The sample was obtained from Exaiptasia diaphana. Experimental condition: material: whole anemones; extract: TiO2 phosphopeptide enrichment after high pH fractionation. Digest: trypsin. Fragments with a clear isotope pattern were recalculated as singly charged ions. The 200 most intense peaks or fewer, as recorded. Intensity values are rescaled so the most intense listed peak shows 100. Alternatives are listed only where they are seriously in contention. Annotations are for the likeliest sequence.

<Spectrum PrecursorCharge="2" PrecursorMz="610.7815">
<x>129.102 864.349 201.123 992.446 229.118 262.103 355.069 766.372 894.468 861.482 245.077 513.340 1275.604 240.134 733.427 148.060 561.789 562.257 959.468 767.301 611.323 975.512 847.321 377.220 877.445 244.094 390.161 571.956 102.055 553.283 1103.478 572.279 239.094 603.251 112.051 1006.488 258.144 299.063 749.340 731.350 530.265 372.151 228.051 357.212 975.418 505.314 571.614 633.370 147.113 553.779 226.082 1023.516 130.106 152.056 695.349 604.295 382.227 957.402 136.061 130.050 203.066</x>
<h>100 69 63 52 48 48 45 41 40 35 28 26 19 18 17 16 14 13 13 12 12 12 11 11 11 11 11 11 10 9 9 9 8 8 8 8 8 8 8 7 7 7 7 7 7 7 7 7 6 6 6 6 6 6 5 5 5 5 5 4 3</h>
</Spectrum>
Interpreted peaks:
m/z 148.060: y1 +E
m/z 262.103: y2 +N
m/z 390.161: y3 +Q
m/z 767.301: y6 +PS[Phospho]I
m/z 864.349: y7 +P
m/z 992.446: y8 +K
m/z 229.118: b2 +VE
m/z 357.212: b3 +K
m/z 959.468: b8
m/z 130.050: y1-H2O
m/z 244.094: y2-H2O
m/z 245.077: y2-NH3
m/z 372.151: y3-H2O
m/z 766.372: y7-H3PO4
m/z 847.321: y7-NH3
m/z 894.468: y8-H3PO4
m/z 975.418: y8-NH3
m/z 1023.516: y9-H3PO4
m/z 1103.478: y9-H2O
m/z 733.427: b7-H3PO4
m/z 861.482: b8-H3PO4
m/z 201.123: a2
m/z 561.789: prec-H3PO4^2+
m/z 240.134: internal EK-H2O
m/z 258.144: internal EK
m/z 603.251: internal PPS[Phospho]IQ
m/z 102.055: imm(E)
Top hit: VEKPPS[Phospho]IQNE
Assignment confidence: 99%
Mods: phosphorylation on S6 | Precursor mass error: -0.1 ppm | Cleavages seen: 6 of 9 | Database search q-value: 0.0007 | Precursor neutral mass: 1219.548 Da | Order taken from the database: V1-E2, P5-I7